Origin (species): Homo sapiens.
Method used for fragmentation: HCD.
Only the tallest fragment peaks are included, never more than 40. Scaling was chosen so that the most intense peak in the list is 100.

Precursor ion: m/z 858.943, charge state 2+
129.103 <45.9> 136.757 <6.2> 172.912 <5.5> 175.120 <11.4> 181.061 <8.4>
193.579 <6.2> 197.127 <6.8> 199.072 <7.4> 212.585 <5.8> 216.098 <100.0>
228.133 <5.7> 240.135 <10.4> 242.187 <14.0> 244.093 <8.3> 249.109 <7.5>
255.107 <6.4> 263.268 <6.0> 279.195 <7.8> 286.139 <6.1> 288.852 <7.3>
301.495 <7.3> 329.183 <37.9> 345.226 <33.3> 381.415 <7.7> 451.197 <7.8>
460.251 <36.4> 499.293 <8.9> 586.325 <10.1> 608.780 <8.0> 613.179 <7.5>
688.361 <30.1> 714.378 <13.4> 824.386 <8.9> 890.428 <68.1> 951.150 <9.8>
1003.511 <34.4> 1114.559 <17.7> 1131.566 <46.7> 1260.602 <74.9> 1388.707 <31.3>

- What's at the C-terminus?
  Arginine, R.

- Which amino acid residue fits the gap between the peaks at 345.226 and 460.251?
  A gap of 115.025 fits aspartate (D), residue mass 115.027.

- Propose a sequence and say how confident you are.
  SQLKEQISDIDDAVR
Chance of being right: 99%
Next best: none in contention

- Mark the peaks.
  216.098 = b2, 1260.602 = y11, 890.428 = y8, 1131.566 = y10, 329.183 = b3, 460.251 = y4, 1003.511 = y9, 345.226 = y3, 1388.707 = y12, 688.361 = y6, 1114.559 = y10-NH3, 242.187 = int LK, 714.378 = b6, 175.120 = y1, 586.325 = b5, 199.072 = b2-NH3, 286.139 = int DAV

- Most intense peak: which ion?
  Assignment for m/z 216.098: b2, i.e. the first 2 residues (SQ), charge 1+.

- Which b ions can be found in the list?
  b2, b3, b5 and b6.